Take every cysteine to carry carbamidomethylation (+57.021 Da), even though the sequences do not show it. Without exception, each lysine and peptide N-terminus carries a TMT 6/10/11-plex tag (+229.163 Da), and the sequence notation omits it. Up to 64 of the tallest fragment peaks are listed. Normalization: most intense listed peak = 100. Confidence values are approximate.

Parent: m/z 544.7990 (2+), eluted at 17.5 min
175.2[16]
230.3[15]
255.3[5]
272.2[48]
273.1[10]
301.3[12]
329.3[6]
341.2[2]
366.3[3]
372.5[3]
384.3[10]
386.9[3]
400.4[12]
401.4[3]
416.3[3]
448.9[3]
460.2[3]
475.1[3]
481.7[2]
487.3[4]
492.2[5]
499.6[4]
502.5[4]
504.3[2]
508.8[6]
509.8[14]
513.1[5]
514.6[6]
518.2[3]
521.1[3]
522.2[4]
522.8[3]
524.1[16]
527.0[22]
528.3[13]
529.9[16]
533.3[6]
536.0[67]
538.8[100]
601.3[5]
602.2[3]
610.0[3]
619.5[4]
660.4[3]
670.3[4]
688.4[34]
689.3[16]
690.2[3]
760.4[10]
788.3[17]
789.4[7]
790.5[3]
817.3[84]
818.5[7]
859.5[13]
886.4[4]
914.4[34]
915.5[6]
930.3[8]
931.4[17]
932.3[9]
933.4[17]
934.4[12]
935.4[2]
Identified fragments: 175.2 y1, 301.3 b1, 384.3 y3-NH3, 400.4 b2, 487.3 b3, 528.3 y5-NH3, 536.0 parent-H2O++, 601.3 b5, 660.4 a6, 670.3 b6-H2O, 688.4 b6, 788.3 y8, 789.4 y8 isotope, 914.4 b8, 915.5 b8 isotope
Assignment: AVSGGSPER (prob. 98%)
Chemical formula: C42[13C]4H78N13[15N]O16 | Calculated mass: 1087.5825 Da | Precursor error: +0.9 ppm | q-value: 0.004 | Source protein: Coiled-coil domain-containing protein 120 (Ccdc120, A2AEV7) | Measured neutral mass: 1087.583 Da

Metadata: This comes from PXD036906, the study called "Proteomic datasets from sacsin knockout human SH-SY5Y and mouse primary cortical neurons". Sampled organism(s): Mus musculus. The peptides come from proteins digested with trypsin. MS/MS fragmentation: CID. Fragment tolerance: 0.5 m/z.